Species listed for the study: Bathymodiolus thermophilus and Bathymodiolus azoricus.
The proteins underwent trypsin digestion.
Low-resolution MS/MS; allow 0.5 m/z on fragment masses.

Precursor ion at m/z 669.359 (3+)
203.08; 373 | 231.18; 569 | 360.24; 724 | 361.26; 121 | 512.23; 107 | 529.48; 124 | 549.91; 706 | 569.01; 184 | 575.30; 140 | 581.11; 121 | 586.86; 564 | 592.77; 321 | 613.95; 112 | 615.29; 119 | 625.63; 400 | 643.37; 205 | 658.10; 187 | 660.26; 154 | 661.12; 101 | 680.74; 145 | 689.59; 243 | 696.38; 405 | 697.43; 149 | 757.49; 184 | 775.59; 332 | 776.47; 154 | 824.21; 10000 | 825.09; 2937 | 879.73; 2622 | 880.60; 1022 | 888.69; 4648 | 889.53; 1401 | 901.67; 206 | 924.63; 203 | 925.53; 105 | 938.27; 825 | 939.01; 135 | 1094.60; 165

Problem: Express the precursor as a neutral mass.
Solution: M = (m/z − 1.00728) × 3 = 2005.055 Da.

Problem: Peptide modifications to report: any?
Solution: No modification to report.

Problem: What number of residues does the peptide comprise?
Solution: The peptide has 18 residues.

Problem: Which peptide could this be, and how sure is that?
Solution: MVEPGDQLHLEVEVLAVK
ID confidence: firm, 99%
Other candidates: -

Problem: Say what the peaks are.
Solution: y12 2+ at 689.59 | y14 2+ +GD at 775.59 | y15 2+ +P at 824.21 | y15 3+ at 549.91 | y16 2+ +E at 888.69 | y16 3+ at 592.77 | y17 2+ +V at 938.27 | b2 +MV at 231.18 | b3 +E at 360.24 | y16-H2O 2+ at 879.73 | a2 at 203.08 | b3 13C at 361.26

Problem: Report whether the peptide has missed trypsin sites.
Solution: It has none.